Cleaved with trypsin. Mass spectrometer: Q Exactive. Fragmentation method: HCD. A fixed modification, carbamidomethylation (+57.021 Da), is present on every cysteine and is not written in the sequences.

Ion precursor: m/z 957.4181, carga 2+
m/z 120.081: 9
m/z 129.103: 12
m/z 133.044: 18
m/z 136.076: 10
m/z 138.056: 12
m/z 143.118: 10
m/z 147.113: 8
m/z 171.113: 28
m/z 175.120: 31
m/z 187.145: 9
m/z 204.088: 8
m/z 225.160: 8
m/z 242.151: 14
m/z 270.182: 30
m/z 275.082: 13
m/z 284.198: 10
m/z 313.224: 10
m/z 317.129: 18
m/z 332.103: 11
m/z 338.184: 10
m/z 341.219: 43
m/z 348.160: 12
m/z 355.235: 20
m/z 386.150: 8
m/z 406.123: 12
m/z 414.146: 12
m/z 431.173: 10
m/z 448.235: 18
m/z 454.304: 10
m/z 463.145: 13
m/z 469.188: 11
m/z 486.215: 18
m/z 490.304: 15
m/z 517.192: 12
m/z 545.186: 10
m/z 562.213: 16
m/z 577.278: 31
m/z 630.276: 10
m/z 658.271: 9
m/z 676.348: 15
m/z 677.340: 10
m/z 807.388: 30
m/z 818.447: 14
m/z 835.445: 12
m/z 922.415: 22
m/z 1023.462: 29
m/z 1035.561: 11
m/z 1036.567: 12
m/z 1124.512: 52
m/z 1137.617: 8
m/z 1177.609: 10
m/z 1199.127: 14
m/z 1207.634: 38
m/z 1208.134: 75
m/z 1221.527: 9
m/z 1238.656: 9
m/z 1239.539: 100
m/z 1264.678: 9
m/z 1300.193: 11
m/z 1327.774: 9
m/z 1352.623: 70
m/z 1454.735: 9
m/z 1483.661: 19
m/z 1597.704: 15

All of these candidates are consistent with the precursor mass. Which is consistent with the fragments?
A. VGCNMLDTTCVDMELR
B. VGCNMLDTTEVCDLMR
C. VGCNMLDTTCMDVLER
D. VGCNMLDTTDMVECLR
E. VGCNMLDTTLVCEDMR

D, VGCNMLDTTDMVECLR. The b and y ions that match come to 11 for A, 11 for B, 11 for C, 15 for D and 11 for E.

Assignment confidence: high
Peak labels: a2 at 129.10 | immonium C(cam) at 133.04 | y1 at 175.12 | CN internal at 275.08 | b3 at 317.13 | GCN internal at 332.10 | CNM internal at 406.12 | b4-17 at 414.15 | b4 at 431.17 | y3 at 448.24 | GCNM internal at 463.15 | b5-17 at 545.19 | b5 at 562.21 | y4 at 577.28 | b6-17 at 658.27 | y5 at 676.35 | y6 at 807.39 | y7 at 922.42 | y8 at 1023.46 | y9 at 1124.51 | y10-18 at 1221.53 | y10 at 1239.54 | y11 at 1352.62 | y12 at 1483.66 | y13 at 1597.70